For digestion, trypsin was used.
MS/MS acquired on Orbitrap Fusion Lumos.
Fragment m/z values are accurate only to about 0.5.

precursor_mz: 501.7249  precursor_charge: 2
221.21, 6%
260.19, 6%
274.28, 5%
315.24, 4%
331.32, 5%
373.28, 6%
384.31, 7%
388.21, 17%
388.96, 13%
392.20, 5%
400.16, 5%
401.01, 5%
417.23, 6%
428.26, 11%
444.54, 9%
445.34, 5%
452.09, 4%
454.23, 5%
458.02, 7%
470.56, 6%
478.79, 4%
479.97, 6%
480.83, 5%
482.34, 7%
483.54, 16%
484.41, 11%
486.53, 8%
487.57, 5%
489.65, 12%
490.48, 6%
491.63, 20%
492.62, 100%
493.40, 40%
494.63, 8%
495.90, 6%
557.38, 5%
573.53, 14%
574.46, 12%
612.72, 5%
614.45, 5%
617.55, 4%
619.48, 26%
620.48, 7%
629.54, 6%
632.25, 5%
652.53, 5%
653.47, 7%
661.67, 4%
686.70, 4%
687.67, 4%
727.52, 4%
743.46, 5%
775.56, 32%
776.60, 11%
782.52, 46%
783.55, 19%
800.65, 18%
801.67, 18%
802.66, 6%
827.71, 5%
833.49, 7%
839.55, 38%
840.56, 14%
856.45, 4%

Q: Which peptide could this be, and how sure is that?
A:
1) YGYDDELK | high, 99%

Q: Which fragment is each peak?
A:
* 492.62 = prec-H2O 2+
* 782.52 = y6
* 839.55 = y7
* 619.48 = y5
* 783.55 = y6 isotope
* 840.56 = y7 isotope
* 620.48 = y5 isotope
* 384.31 = b3
* 221.21 = b2
* 260.19 = y2
* 743.46 = b6
* 614.45 = b5
* 856.45 = b7

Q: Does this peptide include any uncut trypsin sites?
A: No, none.

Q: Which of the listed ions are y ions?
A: y2, y5, y6 and y7.

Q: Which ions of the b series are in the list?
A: b2, b3, b5, b6 and b7.

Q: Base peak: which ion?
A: Ion prec-H2O 2+ is the peak at m/z 492.62: the whole peptide after loss of water.